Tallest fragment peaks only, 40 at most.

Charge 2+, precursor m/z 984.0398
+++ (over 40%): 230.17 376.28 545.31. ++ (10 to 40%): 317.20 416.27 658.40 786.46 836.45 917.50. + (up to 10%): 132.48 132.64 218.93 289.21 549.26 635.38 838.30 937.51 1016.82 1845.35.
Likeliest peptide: [TMT6plex]-SVELQMLTNSC[Carbamidomethyl]VK[TMT6plex]
How sure: 99%
Close rivals: none found
Monoisotopic mass: 1966.0633 Da | Precursor mass error: +0.9 ppm | Intensity explained: 85% | Cleavages seen: 10 of 12 | Measured neutral mass: 1966.065 Da | Peptide ends: one end was not made by the enzyme
Assigned peaks: 376.28 = y1 +K[TMT6plex], 635.38 = y3 +C[Carbamidomethyl]V, 836.45 = y5 +NS, 937.51 = y6 +T, 317.20 = b1 +[TMT6plex]-S, 416.27 = b2 +V, 545.31 = b3 +E, 658.40 = b4 +L, 786.46 = b5 +Q, 917.50 = b6 +M, 289.21 = a1, 230.17 = cleaved tag

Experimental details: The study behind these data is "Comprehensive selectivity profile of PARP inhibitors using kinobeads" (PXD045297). The sample was taken from Homo sapiens. The sample: material: lysate mix of HEK293, K-562, HepG2 cells and placenta; method: kinobeads pull-down, TMT labelled. Protease used: trypsin.